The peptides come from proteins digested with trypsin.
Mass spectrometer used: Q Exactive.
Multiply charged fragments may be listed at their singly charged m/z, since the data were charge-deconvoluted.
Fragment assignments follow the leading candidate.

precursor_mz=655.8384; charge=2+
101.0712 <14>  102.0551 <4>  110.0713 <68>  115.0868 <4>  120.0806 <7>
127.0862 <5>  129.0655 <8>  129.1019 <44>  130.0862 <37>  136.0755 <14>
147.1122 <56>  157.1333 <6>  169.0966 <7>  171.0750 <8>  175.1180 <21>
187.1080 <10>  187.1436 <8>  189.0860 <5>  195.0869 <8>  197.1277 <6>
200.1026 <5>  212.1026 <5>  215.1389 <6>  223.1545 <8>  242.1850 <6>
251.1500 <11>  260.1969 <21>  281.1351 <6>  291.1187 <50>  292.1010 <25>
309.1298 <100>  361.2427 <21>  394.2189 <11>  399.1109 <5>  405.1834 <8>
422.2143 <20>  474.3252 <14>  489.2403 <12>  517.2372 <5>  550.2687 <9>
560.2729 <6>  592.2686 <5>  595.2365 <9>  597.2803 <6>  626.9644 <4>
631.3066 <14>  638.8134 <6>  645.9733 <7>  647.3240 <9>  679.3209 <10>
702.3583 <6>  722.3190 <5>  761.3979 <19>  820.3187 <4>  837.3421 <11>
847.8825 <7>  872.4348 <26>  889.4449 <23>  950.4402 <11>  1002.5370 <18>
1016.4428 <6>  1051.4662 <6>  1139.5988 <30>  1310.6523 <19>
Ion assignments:
y1	147.1122
y2	260.1969
y3	361.2427
y4	474.3252
y7	761.3979
y8	889.4449
y9	1002.5370
y10	1139.5988
b3	309.1298
b4	422.2143
b5	550.2687
b7	722.3190
b8	837.3421
b9	950.4402
b10	1051.4662
y1-H2O	129.1019
y1-NH3	130.0862
y2-H2O	242.1850
y8-NH3	872.4348
b3-H2O	291.1187
b3-NH3	292.1010
b4-NH3	405.1834
b8-NH3	820.3187
b10-H2O 2+	517.2372
a3	281.1351
a4	394.2189
precursor-NH3 2+	647.3240
internal IT-CO	187.1436
internal IT-H2O	197.1277
internal IT	215.1389
internal HI-CO	223.1545
internal HI	251.1500
imm. Q	101.0712
imm. H	110.0713
Peptide call: GNHIQGDDITIK, secure, 99%
Modified residues: none
Elemental formula: C55H91N17O20
Precursor error: -0.3 ppm
Intensity explained: 75%
Bond coverage: 9 of 11
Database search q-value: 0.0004
Order not fixed by the main ion series: G1-N2, G6-D7